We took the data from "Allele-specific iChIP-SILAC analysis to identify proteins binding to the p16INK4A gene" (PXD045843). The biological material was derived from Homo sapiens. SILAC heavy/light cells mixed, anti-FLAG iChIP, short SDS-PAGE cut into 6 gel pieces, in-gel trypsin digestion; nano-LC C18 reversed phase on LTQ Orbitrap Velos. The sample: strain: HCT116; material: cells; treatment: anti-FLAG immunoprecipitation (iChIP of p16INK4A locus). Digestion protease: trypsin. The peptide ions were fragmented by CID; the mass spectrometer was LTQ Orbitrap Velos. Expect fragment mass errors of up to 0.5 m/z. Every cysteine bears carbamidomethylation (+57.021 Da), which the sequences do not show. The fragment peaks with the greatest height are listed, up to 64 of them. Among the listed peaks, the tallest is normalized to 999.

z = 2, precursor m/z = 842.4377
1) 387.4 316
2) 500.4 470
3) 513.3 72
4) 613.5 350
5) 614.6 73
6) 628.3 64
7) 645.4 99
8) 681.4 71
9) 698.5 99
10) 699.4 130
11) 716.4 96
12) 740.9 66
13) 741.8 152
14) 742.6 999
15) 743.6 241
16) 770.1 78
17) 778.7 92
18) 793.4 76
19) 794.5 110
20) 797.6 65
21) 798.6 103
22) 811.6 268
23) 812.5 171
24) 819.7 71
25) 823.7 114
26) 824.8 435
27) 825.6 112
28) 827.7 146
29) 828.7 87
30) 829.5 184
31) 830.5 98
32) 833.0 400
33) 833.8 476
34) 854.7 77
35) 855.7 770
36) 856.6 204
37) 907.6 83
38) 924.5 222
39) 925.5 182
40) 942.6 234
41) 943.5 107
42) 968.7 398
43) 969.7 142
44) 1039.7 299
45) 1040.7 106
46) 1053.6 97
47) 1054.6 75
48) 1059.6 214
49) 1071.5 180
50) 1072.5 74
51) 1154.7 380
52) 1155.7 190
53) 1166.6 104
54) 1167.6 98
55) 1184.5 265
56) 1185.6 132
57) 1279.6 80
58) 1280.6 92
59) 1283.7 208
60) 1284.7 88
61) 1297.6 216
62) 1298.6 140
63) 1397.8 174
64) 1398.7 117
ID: GAGTNEDALIEILTTR[Label:13C(6)15N(4)] - 0.99
PTMs: a heavy SILAC label on R16; Formula: C64[13C]6H120N16[15N]4O27; Mass error: -6.3 ppm; Explained intensity: 75%; Bond coverage: 11 of 15; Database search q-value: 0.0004; Protein match: Annexin A3 (ANXA3, P12429); Protein positions: 105-120; Organism: Homo sapiens; Measured neutral mass: 1682.861 Da; Stretches of unproven order: G1-A2, G3-T4, T14-R16
Fragment assignments: 387.4 = y3 | 500.4 = y4 | 513.3 = b6-NH3 | 613.5 = y5 | 614.6 = y5 iso1 | 628.3 = b7-NH3 | 645.4 = b7 | 698.5 = b8-H2O | 699.4 = b8-NH3 or y12++ | 716.4 = b8 | 740.9 = y13-H2O++ | 742.6 = y6 | 743.6 = y6 iso1 | 778.7 = y14++ | 811.6 = b9-H2O | 829.5 = b9 | 830.5 = b9 iso1 | 833.8 = parent-H2O++ | 855.7 = y7 | 856.6 = y7 iso1 | 924.5 = b10-H2O | 942.6 = b10 | 943.5 = b10 iso1 | 968.7 = y8 | 969.7 = y8 iso1 | 1039.7 = y9 | 1040.7 = y9 iso1 | 1053.6 = b11-H2O | 1071.5 = b11 | 1072.5 = b11 iso1 | 1154.7 = y10 | 1155.7 = y10 iso1 | 1166.6 = b12-H2O | 1184.5 = b12 | 1185.6 = b12 iso1 | 1279.6 = b13-H2O | 1280.6 = b13-NH3 | 1283.7 = y11 | 1284.7 = y11 iso1 | 1297.6 = b13 | 1298.6 = b13 iso1 | 1397.8 = y12